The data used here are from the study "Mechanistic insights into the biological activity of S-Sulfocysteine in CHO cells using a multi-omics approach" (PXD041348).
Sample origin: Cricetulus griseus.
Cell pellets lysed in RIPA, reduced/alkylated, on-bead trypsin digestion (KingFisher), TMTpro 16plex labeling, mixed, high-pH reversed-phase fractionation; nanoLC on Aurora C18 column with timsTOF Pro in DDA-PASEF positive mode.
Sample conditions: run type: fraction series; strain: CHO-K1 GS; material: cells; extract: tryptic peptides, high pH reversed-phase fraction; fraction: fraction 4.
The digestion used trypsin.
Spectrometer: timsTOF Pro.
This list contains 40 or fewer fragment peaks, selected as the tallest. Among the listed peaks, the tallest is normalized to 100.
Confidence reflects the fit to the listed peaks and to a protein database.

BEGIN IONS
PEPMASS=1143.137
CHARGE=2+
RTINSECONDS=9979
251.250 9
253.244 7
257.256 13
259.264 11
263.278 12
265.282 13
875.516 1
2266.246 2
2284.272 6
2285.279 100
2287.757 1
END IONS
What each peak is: 2285.28: parent, 875.52: b5
Candidate sequences: {"(tmtpro)-QSIIELAQQWGEFK(tmtpro)": "60%"}
Neutral mass: 2284.259 Da